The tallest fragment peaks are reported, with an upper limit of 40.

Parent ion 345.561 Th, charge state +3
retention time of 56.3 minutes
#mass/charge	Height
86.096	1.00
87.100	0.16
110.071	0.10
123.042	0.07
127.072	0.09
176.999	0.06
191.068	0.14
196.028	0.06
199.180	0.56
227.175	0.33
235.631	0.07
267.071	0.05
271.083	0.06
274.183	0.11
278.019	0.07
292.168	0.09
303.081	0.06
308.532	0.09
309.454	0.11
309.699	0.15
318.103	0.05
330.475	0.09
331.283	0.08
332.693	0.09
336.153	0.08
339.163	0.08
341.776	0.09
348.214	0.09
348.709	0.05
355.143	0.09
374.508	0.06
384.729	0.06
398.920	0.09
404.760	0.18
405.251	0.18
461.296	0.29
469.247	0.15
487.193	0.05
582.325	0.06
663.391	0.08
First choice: ILLLLHANK (confident)
Formula: C49H87N13O11
Monoisotopic mass: 1033.6648 Da
Bond coverage: 5 of 8
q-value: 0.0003
Labelled peaks: [(86.096, "imm L/I"), (199.180, "a2"), (227.175, "b2"), (461.296, "y8 2+"), (404.760, "y7 2+"), (87.100, "imm L/I iso1"), (469.247, "y4"), (110.071, "imm H"), (348.214, "y6 2+"), (582.325, "y5")]

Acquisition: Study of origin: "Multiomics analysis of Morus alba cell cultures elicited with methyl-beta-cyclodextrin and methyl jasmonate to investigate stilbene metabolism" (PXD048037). The analysed material came from Morus alba. Sample conditions: material: suspension culture cells; extract: total protein, phenol extraction, tryptic digest. Digestion: trypsin. Peptides were fragmented with CID and the spectra were recorded on 6550 iFunnel Q-TOF LC/MS.